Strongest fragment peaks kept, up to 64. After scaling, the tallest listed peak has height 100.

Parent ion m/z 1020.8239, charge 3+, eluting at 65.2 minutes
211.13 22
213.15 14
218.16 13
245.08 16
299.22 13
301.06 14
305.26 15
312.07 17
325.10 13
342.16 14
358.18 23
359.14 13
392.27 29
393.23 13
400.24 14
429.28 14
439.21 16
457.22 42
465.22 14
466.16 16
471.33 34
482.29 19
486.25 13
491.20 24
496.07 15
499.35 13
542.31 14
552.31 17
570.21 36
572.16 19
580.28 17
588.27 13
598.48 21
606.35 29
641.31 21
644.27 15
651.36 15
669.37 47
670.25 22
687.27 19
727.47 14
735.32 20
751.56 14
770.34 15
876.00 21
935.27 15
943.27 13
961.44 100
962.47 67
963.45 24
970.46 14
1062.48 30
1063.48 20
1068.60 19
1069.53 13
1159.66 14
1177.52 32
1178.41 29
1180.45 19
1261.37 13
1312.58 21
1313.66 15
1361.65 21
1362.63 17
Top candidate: AGASAVLVADNVDEPLITM[Oxidation]DTPEEDVSSAK
Confidence: very strong, 99%
Modifications: oxidation on M19
Chemical formula: C128H210N32O52S
Calculated monoisotopic mass: 3059.4493 Da
Precursor error: +0.2 ppm
Neutral mass: 3059.450 Da
What each peak is: 218.16 is y2 +AK, 305.26 is y3 +S, 392.27 is y4 +S, 491.20 is y5 +V, 606.35 is y6 +D, 735.32 is y7 +E, 961.44 is y9 +PE, 1062.48 is y10 +T, 1177.52 is y11 +D, 358.18 is b5, 457.22 is b6 +V, 570.21 is b7 +L, 669.37 is b8 +V, 1068.60 is b12, 1312.58 is b14 +DE, 588.27 is y6-H2O, 439.21 is b6-H2O, 552.31 is b7-H2O, 651.36 is b8-H2O, 429.28 is a6, 542.31 is a7, 670.25 is b8 iso1, 962.47 is y9 iso1, 1063.48 is y10 iso1, 1069.53 is b12 iso1, 1178.41 is y11 iso1, 1313.66 is b14 iso1

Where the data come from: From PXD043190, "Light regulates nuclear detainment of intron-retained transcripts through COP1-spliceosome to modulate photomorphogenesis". Organism(s): Arabidopsis thaliana. The study asks how light and the E3 ligase COP1 control intron retention and nuclear detainment of intron-retained transcripts through the spliceosome during Arabidopsis seedling photomorphogenesis. For this proteomics part, tagged dominant cop1-6 suppressor proteins (DCS1–DCS6) were immunoprecipitated from overexpression lines, and co-purified proteins were identified to define the DCS interactomes and their links to the spliceosome. The sample: genotype: DCS5 overexpression (YFP tag); treatment: immunoprecipitation bait DCS5 (YFP tag). The digesting enzyme was trypsin. The fragmentation method was HCD, and the measurements were made on Orbitrap Fusion. Fragment m/z values are accurate only to about 0.5.